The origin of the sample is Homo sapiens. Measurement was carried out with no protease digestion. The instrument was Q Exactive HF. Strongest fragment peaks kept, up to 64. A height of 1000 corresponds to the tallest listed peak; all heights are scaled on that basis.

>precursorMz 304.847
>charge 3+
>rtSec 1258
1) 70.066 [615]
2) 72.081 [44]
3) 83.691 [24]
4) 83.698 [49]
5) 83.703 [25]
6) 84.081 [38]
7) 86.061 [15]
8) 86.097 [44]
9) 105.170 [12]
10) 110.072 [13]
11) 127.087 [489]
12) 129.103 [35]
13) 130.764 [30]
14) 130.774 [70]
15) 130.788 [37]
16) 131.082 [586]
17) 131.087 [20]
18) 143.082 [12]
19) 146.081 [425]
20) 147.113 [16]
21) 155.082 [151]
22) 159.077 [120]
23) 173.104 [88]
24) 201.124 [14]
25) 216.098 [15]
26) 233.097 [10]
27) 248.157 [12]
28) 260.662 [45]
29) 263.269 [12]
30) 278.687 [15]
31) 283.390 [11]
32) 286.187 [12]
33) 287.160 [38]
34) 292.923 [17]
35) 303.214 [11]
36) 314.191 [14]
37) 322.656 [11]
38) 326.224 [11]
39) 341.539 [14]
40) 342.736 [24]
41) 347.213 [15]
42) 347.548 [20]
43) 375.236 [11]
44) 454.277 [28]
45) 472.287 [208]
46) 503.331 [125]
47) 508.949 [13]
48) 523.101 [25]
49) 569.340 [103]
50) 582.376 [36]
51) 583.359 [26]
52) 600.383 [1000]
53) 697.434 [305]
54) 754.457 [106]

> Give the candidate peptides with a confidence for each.
SAGPPSLRK, 99%

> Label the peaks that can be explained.
70.066 P immonium
84.081 K-17 immonium
86.097 L/I immonium
127.087 int(GP-28)
129.103 y1-18
131.082 a2
147.113 y1
155.082 int(GP)
159.077 b2
201.124 int(SL)
216.098 b3
286.187 y2-17
303.214 y2
454.277 int(PSLR)
503.331 y4
582.376 y5-18
583.359 y5-17
600.383 y5
697.434 y6
754.457 y7

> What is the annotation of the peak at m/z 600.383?
The ion observed at m/z 600.383 is y5. It represents the last 5 residues (PSLRK), charge 1+.

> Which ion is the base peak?
The signal at m/z 600.383 corresponds to y5, namely the last 5 residues (PSLRK), charge 1+.